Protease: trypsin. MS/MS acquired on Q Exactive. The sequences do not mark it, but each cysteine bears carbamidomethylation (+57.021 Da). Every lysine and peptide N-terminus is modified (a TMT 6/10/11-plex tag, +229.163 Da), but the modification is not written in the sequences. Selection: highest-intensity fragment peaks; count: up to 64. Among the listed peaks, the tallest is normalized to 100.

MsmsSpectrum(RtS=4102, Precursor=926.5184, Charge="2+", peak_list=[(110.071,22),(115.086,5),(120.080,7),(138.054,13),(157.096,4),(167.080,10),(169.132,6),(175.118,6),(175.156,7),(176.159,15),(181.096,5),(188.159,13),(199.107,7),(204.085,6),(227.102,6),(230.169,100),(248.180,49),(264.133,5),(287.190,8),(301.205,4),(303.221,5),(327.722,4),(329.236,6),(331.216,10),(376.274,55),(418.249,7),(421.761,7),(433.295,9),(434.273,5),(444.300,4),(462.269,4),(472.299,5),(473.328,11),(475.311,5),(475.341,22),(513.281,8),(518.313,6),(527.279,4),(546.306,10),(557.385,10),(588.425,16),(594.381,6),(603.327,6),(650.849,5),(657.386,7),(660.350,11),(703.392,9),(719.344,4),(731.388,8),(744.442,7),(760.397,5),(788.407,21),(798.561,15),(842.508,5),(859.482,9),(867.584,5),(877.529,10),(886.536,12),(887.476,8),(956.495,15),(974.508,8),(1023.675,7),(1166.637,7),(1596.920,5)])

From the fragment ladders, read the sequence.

The precursor is at m/z 926.5184, its charge is 2+, and its neutral mass is 1851.022 Da.

In the y series, reading runs from the C-terminus and begins at water plus a proton (19.018):
y1 376.274: +357.256 = K(+229.16)
y2 475.341: +99.067 = V
y3 588.425: +113.084 = L/I
y5 798.561: +210.136 = a gap consistent with L/I + P
Mass difference, last y ion to MH+: 1053.47 = a gap that this step does not resolve

b ladder, read from the N-terminal end, beginning with a proton (1.007):
b1 331.216: +330.209 = T with the terminal +229.16
b2 418.249: +87.033 = S
b3 546.306: +128.057 = Q
b4 603.327: +57.021 = G
b5 660.350: +57.023 = G
b6 731.388: +71.038 = A
b7 788.407: +57.019 = G
b8 887.476: +99.069 = V

Joining the ladders at b 887.476 and y 798.561: 167.00 = S(+79.97)

That gives TSQGGAGVS(ph)<gap 210.136>LVK; these steps do not settle the rest. Read L as L or I.

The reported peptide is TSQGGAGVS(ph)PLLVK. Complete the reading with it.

210.136: PL, 210.137 by calculation
Calculated mass 1851.027 Da; observed 1851.022 Da.

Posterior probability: 0.99
Annotated peaks:
ion	m/z
tag ion	230.169
a1	303.221
b1	331.216
y1	376.274
b2	418.249
y2	475.341
a3	518.313
b3	546.306
y3	588.425
b4	603.327
b5	660.350
a6	703.392
b6	731.388
b7	788.407
y5	798.561
a8	859.482
y6-H3PO4	867.584
precursor-H3PO4++	877.529
b8	887.476
b9-H3PO4	956.495
y8-H3PO4	1023.675
b11-H3PO4	1166.637